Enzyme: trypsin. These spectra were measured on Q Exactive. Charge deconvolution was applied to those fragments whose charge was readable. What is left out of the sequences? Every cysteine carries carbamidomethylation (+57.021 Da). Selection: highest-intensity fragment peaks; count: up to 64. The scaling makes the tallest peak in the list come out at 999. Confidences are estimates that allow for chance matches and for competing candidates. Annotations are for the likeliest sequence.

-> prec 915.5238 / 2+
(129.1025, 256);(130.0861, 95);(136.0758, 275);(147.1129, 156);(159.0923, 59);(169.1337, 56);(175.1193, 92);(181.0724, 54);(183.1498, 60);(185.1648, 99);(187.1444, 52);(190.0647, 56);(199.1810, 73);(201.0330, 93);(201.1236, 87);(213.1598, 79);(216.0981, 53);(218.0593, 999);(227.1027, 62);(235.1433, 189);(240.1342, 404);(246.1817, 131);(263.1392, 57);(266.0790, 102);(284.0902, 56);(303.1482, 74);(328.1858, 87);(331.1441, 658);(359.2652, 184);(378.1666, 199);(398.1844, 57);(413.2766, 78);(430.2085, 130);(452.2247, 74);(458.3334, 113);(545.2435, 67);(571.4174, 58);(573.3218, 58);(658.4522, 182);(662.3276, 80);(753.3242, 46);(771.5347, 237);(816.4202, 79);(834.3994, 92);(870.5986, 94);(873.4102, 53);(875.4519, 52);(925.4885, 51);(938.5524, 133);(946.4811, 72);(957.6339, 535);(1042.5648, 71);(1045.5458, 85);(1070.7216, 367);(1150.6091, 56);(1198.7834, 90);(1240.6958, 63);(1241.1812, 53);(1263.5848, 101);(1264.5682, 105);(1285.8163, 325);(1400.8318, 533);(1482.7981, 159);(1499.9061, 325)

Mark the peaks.
y1 +K (147.11) | y2 +V (246.18) | y3 +I (359.27) | y4 +V (458.33) | y5 +L (571.42) | y6 +S (658.45) | y7 +L (771.53) | y8 +V (870.60) | y9 +S (957.63) | y10 +L (1070.72) | y11 +Q (1198.78) | y12 +S (1285.82) | y13 +D (1400.83) | y14 +V (1499.91) | b2 +GC (218.06) | b3 +I (331.14) | b4 +V (430.21) | b5 +D (545.24) | b8 +SQL (873.41) | y1-H2O (129.10) | y1-NH3 (130.09) | a2 (190.06) | a3 (303.15) | int IV-CO (185.16) | int LS (201.12) | int IV (213.16) | int SQ (216.10) | int IVD (328.19) | int LSVL (413.28)

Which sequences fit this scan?
GCIVDSQLSVLSLVIVK
Match confidence: 99%

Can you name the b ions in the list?
b2, b3, b4, b5 and b8.

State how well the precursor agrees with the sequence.
The expected m/z is 915.5239, making the error -0.1 ppm.

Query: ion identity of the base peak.
You are looking at b2 at m/z 218.0593, which corresponds to the first 2 residues (GC), charge 1+.